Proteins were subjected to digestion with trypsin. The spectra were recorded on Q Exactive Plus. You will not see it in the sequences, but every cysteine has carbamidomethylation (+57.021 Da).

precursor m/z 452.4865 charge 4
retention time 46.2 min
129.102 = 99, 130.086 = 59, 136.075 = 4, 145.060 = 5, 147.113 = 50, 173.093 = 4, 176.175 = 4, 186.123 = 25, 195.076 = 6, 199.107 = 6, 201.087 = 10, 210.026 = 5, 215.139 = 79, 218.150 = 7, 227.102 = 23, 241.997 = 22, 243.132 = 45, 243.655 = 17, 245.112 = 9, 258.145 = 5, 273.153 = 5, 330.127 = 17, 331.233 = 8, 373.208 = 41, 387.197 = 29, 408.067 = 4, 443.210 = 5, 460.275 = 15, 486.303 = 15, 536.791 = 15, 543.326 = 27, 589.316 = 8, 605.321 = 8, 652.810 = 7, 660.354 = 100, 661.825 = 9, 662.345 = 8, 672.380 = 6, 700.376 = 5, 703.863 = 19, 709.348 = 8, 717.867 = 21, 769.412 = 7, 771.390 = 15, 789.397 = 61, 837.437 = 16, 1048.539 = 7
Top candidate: SGKNPNHFRPEGLPEK
Est. probability: 99%
Runners-up: none
Mods: none
Molecular formula: C79H123N25O24
Calculated monoisotopic mass: 1805.9173 Da
Precursor error: -0.2 ppm
Matched intensity: 38%
Backbone bonds with an ion: 9 of 15
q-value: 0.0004
Residues the ladder does not order: S1-G2, F8-R9, P10-L13, P14-E15
Matched peaks:
- 129.102: y1-H2O
- 130.086: y1-NH3
- 145.060: b2
- 147.113: y1
- 258.145: y2-H2O
- 273.153: b3
- 373.208: y3
- 387.197: b4
- 536.791: y9++
- 605.321: y10++
- 652.810: b12-NH3++
- 662.345: y11++
- 709.348: b13-NH3++
- 717.867: b13++
- 769.412: y7